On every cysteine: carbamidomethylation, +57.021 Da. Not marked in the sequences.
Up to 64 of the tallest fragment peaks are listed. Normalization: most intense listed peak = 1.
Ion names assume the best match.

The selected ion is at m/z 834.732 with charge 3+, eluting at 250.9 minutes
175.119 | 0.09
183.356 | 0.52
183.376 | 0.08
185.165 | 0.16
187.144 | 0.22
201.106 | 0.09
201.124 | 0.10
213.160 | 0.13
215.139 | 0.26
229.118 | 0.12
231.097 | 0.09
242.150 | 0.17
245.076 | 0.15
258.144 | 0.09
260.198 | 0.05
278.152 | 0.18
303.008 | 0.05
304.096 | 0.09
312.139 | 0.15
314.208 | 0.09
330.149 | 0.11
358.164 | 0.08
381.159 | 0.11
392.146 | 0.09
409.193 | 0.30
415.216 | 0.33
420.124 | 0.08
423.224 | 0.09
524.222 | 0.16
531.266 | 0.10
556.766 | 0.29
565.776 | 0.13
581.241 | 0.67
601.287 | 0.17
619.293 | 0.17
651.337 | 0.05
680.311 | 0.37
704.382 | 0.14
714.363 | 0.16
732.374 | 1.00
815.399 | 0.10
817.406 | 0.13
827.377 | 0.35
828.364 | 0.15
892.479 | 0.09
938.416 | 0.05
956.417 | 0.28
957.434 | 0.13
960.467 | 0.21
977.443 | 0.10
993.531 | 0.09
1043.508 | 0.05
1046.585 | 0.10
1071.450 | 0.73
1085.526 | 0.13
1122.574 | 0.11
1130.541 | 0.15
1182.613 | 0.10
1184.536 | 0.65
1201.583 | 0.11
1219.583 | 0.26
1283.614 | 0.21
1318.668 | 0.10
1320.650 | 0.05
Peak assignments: 278.15 y(2) +MK, 409.19 y(3) +M, 524.22 y(4) +D, 581.24 y(5) +G, 680.31 y(6) +V, 827.38 y(7) +F, 956.42 y(8) +E, 1071.45 y(9) +D, 1184.54 y(10) +I, 1283.61 y(11) +V, 619.29 b(6), 732.37 b(7) +I, 960.47 b(9) +PM, 1219.58 b(12) +TSA, 1318.67 b(13) +V, 938.42 y(8)-H2O, 1085.53 y(20)-NH3 2+, 601.29 b(6)-H2O, 714.36 b(7)-H2O, 1043.51 b(10)-H2O, 1130.54 b(11)-H2O, 1201.58 b(12)-H2O, 201.11 a(2), 704.38 a(7), 185.17 internal-VI-CO, 201.12 internal-ID-CO, 213.16 internal-VI, 229.12 internal-ID, 245.08 internal-DE, 258.14 internal-SAV, 304.10 internal-GDM, 312.14 internal-PMT-H2O, 330.15 internal-PMT, 392.15 internal-DEF
Ranked matches:
* MPSVGFIPMTSAVIDEFVGDMMK, probability 99%
Molecular formula: C111H176N24O33S4
Monoisotopic mass: 2501.1714 Da
Share of listed intensity explained: 66%
Cleavages seen: 13 of 22
Neutral mass: 2501.174 Da
Order not shown by the fragments: M1-F6, P8-M9, T10-A12, M22-K23

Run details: The sample under study is from Homo sapiens. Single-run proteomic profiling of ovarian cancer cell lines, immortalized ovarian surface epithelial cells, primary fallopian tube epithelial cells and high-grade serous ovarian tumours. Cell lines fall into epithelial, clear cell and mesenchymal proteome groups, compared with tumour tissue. Digestion enzyme: trypsin. The fragmentation method was HCD.